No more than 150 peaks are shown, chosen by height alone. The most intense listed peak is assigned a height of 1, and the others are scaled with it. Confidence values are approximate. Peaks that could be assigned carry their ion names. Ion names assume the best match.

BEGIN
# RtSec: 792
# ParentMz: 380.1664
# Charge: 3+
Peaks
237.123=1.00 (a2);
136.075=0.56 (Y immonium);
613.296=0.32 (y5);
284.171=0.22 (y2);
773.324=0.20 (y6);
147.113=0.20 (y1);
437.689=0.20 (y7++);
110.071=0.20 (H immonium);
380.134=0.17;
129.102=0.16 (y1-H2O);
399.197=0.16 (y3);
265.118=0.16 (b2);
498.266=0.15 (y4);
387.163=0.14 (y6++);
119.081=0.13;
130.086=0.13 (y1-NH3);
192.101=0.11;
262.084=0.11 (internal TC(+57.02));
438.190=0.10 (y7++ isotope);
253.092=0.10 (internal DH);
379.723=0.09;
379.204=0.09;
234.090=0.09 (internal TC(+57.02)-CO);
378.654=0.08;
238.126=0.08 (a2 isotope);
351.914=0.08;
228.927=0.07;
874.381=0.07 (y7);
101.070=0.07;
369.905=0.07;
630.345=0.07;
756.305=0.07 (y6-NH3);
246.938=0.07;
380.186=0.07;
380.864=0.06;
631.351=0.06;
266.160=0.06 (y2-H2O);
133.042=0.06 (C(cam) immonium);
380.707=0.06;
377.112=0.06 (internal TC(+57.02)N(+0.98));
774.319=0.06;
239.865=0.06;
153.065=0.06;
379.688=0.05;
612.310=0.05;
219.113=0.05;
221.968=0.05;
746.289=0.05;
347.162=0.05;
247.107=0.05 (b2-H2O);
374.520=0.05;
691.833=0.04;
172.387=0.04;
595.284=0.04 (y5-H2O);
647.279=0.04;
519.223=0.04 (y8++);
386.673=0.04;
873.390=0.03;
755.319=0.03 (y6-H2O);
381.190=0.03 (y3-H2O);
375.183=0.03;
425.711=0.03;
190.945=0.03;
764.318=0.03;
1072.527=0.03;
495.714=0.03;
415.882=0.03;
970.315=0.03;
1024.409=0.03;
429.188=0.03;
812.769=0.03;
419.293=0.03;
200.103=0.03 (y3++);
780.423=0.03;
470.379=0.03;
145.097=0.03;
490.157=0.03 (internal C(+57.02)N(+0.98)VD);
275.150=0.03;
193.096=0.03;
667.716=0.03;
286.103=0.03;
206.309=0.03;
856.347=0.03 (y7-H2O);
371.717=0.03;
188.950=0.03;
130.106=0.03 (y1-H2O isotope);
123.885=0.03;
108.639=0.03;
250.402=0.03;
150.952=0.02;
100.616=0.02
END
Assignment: TYTC(+57.02)N(+0.98)VDHK
Confidence: 99%
Modifications: carbamidomethylation on C4 and deamidation on N5
Elemental formula: C47H71N13O18S
Theoretical neutral mass: 1137.4761 Da
Matched intensity: 63%
Bonds covered: 8 of 8
Neutral mass: 1137.477 Da

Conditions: The sample material stems from Homo sapiens. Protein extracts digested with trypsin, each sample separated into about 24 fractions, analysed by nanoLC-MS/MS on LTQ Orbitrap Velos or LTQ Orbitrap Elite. Fragmentation was carried out by HCD.